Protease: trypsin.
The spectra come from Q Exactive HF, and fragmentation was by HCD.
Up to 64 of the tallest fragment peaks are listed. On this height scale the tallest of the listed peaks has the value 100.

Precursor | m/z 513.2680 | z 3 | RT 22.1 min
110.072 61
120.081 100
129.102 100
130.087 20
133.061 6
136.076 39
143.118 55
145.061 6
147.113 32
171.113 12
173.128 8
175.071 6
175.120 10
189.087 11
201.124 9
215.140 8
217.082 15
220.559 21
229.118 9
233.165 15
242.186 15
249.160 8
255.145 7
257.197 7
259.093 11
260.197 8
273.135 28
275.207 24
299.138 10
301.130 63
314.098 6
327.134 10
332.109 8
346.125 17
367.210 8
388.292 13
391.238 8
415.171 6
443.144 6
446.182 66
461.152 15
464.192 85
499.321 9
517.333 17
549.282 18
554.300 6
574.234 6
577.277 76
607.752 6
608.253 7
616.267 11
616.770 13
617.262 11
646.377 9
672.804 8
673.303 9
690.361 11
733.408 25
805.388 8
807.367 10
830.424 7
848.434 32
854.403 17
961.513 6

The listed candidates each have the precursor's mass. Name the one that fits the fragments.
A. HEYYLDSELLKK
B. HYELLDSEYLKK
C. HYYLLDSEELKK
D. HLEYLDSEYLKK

Candidate C.

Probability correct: 99%
Peak assignments:
147.113	y(1) +K
275.207	y(2) +K
388.292	y(3) +L
517.333	y(4) +E
646.377	y(5) +E
733.408	y(6) +S
367.210	y(6)²⁺
848.434	y(7) +D
961.513	y(8) +L
301.130	b(2) +HY
464.192	b(3) +Y
577.277	b(4) +L
690.361	b(5) +L
805.388	b(6) +D
129.102	y(1)-H2O
130.087	y(1)-NH3
257.197	y(2)-H2O
499.321	y(4)-H2O
830.424	y(7)-H2O
446.182	b(3)-H2O
273.135	a(2)
549.282	a(4)
189.087	int. SE-CO
201.124	int. LD-CO
217.082	int. SE
229.118	int. LD
242.186	int. LK
259.093	int. EE
299.138	int. YY-CO
314.098	int. DSE-H2O
327.134	int. YY
332.109	int. DSE
346.125	int. SEE
461.152	int. DSEE
110.072	immonium H
136.076	immonium Y